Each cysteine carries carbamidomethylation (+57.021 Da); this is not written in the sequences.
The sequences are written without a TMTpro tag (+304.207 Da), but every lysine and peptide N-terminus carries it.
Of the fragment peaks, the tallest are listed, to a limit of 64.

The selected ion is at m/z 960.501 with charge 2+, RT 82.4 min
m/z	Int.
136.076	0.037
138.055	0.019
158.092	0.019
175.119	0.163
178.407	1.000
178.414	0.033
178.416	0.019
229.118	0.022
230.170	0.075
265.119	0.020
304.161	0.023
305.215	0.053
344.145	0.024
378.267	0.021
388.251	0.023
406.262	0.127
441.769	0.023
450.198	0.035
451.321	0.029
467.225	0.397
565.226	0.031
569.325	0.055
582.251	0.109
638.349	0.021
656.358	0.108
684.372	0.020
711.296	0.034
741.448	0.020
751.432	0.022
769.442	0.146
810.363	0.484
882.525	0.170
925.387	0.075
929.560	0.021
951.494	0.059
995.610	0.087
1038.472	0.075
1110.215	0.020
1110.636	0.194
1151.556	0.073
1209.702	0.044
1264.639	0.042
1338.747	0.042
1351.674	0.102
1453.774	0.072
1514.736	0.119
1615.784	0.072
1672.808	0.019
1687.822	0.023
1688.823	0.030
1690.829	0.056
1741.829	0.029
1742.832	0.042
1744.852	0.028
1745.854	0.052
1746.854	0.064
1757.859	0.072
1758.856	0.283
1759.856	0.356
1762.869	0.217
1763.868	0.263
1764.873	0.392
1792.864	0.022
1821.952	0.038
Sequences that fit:
1. TYSLLLDVEDYER (prob. 0.99)
PTMs: only the fixed ones | Formula: C80[13C]7H135N17[15N]2O29 | Calculated monoisotopic mass: 1918.9849 Da | Source protein: Protein PAT1 homolog 1 (PATL1, Q86TB9) | Protein positions: 529-541 | Measured neutral mass: 1918.987 Da | Order not fixed by the main ion series: none
Matched peaks: 175.119 (y(1)); 304.161 (y(2)); 467.225 (y(3)); 582.251 (y(4)); 711.296 (y(5)); 810.363 (y(6)); 925.387 (y(7)); 1038.472 (y(8)); 1151.556 (y(9)); 1264.639 (y(10)); 1351.674 (y(11)); 1514.736 (y(12)); 406.262 (b(1)); 569.325 (b(2)); 656.358 (b(3)); 769.442 (b(4)); 882.525 (b(5)); 995.610 (b(6)); 1110.636 (b(7)); 1209.702 (b(8)); 1338.747 (b(9)); 1453.774 (b(10)); 158.092 (y(1)-NH3); 450.198 (y(3)-NH3); 565.226 (y(4)-NH3); 638.349 (b(3)-H2O); 751.432 (b(4)-H2O); 378.267 (a(1)); 741.448 (a(4)); 951.494 (parent-H2O²⁺); 229.118 (internal LD); 344.145 (internal DVE); 136.076 (immonium Y); 305.215 (tag ion)

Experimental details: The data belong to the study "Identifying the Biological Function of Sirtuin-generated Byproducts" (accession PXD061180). The sample derives from Homo sapiens. The sample: strain: HCT116; material: cell lysate; extract: soluble fraction after 48-58 °C heat gradient; multiplexed treatments: water control, O-acetyl-ADP-ribose, ADP-ribose, nicotinamide, NAD, AMP (1 mM each). Proteolysis: trypsin. Instrument and fragmentation method: Orbitrap Fusion Lumos, HCD.